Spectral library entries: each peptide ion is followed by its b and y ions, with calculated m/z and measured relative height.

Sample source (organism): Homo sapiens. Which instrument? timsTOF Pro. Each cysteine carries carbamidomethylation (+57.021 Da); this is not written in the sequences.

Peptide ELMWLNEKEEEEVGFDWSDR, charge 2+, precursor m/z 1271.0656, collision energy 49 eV
290.146; 0.40 y2
374.174; 1.00 b3
563.257; 0.49 y4
673.338; 0.58 b5
678.284; 0.42 y5
882.374; 0.15 y7
981.442; 0.72 y8
1173.561; 0.91 b9
1239.528; 0.45 y10

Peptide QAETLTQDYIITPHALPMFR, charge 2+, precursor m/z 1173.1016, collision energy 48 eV
430.193; 0.60 b4
543.277; 1.00 b5
550.281; 0.17 y4
644.325; 0.32 b6
663.365; 0.62 y5
887.411; 0.13 b8
968.513; 0.54 y8
1069.561; 0.51 y9
1182.645; 0.68 y10
1276.642; 0.24 b11
1295.729; 0.46 y11
1458.793; 0.12 y12
1701.878; 0.43 y14

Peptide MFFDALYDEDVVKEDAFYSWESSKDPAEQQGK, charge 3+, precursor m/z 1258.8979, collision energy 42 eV
612.249; 0.65 b5
725.333; 0.57 b6
757.384; 0.74 y7
872.411; 0.29 y8
888.396; 1.00 b7
1247.493; 0.35 b10
1322.114; 0.46 y23^2+
1386.635; 0.21 y24^2+
1445.629; 0.68 b12
1509.655; 0.40 b25^2+

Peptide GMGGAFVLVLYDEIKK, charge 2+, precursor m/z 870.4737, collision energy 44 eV
246.091; 0.17 b3
275.208; 0.25 y2
303.112; 0.26 b4
374.149; 0.67 b5
388.292; 0.27 y3
517.334; 0.51 y4
521.218; 0.61 b6
620.286; 0.51 b7
632.361; 0.27 y5
733.370; 0.15 b8
795.425; 0.95 y6
832.439; 0.18 b9
908.509; 1.00 y7
945.523; 0.16 b10
1007.577; 0.28 y8
1108.586; 0.08 b11
1120.661; 0.43 y9
1219.730; 0.25 y10
1223.613; 0.11 b12
1366.798; 0.21 y11
1437.835; 0.09 y12
1551.878; 0.12 y14

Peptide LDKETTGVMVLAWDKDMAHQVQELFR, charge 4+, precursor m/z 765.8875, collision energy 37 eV
294.155; 0.37 b5^2+
322.187; 0.56 y2
357.213; 0.50 b3
373.190; 0.11 b7^2+
435.271; 0.87 y3
460.253; 0.38 y7^2+
486.256; 0.25 b4
488.244; 0.65 b9^2+
528.783; 0.62 y8^2+
537.779; 0.58 b10^2+
564.301; 0.47 y9^2+
564.314; 0.33 y4
587.304; 0.26 b5
594.321; 0.57 b11^2+
629.822; 0.51 y10^2+
629.839; 0.84 b12^2+
687.335; 0.34 y11^2+
688.351; 0.14 b6
692.373; 0.59 y5
745.373; 0.23 b7
751.383; 0.79 y12^2+
791.441; 0.53 y6
808.896; 0.50 y13^2+
844.440; 0.37 b15^2+
844.441; 0.13 b8
901.936; 0.42 y14^2+
901.953; 0.43 b16^2+
919.500; 0.36 y7
937.454; 1.00 y15^2+
975.482; 0.24 b9
993.996; 0.48 y16^2+
1043.531; 0.39 y17^2+
1056.558; 0.76 y8
1074.550; 0.50 b10
1109.051; 0.41 y18^2+
1127.596; 0.48 y9
1187.634; 0.11 b11
1237.620; 0.23 y21^2+
1288.143; 0.11 y22^2+
1616.785; 0.32 y13

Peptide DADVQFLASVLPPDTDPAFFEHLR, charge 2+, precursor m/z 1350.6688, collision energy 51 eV
401.167; 1.00 b4
425.262; 0.91 y3
529.225; 0.17 b5
554.305; 0.17 y4
676.294; 0.72 b6
701.373; 0.62 y5
860.415; 0.88 b8
919.478; 0.17 y7
947.447; 0.41 b9
1016.531; 0.83 y8
1159.599; 0.17 b11
1347.633; 0.21 y11
1353.705; 0.19 b13
1541.738; 0.38 y13

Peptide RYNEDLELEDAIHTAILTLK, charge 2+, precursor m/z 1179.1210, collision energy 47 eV
434.215; 1.00 b3
474.329; 0.22 y4
563.257; 0.62 b4
658.450; 0.22 y6
678.284; 0.46 b5
896.556; 0.98 y8
920.411; 0.22 b7
1080.678; 0.58 y10
1277.564; 0.20 b10

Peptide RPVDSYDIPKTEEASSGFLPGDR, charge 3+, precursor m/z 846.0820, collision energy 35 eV
444.220; 0.41 y4
557.304; 0.13 y5
704.373; 0.51 y6
761.394; 0.86 y7
765.875; 1.00 b13^2+
833.379; 0.72 b7
848.426; 0.77 y8
852.434; 0.25 y16^2+
935.458; 0.39 y9
946.463; 0.62 b8
1034.995; 0.61 y19^2+
1047.013; 0.55 b19^2+
1135.538; 0.63 y11
1171.611; 0.40 b10